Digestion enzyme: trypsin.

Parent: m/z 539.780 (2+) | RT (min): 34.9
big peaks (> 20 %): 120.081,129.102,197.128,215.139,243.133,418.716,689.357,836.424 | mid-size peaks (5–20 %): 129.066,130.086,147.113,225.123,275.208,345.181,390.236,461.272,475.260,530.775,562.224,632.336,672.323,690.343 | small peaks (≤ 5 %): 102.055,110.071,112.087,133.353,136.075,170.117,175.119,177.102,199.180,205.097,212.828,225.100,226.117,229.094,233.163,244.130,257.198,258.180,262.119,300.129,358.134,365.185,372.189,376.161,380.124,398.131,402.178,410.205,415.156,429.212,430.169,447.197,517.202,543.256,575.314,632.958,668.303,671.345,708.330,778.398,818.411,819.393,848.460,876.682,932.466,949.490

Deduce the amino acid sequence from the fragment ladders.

Precursor (2+) at m/z 539.780: neutral mass 1077.545 Da.

Series: y; read from: C-terminus; start: water plus a proton (19.018):
y1 147.113: +128.095 = K
y2 275.208: +128.095 = K
y3 390.236: +115.028 = D
y4 461.272: +71.036 = A
y5 575.314: +114.042 = N
y6 632.336: +57.022 = G
y7 689.357: +57.021 = G
y8 836.424: +147.067 = F
End of the y ladder to MH+: 242.13 = a gap (could be E + L/I, or K + N, in either order)

From these steps alone: [242.13]FGGNADKK.

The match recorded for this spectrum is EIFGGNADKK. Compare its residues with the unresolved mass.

The gap of 242.13 is EI, calculated 242.127.
The whole peptide comes to 1077.545 Da, against 1077.545 measured.

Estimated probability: 0.99
Ions assigned:
m/z 215.139: a2
m/z 836.424: y8
m/z 120.081: immonium F
m/z 689.357: y7
m/z 418.716: y8++
m/z 129.102: y1-H2O
m/z 243.133: b2
m/z 275.208: y2
m/z 530.775: prec-H2O++
m/z 632.336: y6
m/z 147.113: y1
m/z 345.181: y7++
m/z 225.123: b2-H2O
m/z 461.272: y4
m/z 390.236: y3
m/z 475.260: y9++
m/z 130.086: y1-NH3
m/z 205.097: internal FG
m/z 819.393: y8-NH3
m/z 818.411: y8-H2O
m/z 575.314: y5
m/z 102.055: a1
m/z 671.345: y7-H2O
m/z 262.119: internal FGG
m/z 372.189: b3-H2O
m/z 244.130: internal DK
m/z 257.198: y2-H2O
m/z 300.129: internal GGNA
m/z 358.134: internal GNAD
m/z 429.212: b4-H2O
m/z 410.205: y8-NH3++
m/z 177.102: internal FG-CO
m/z 376.161: internal FGGN
m/z 258.180: y2-NH3
m/z 229.094: internal GGN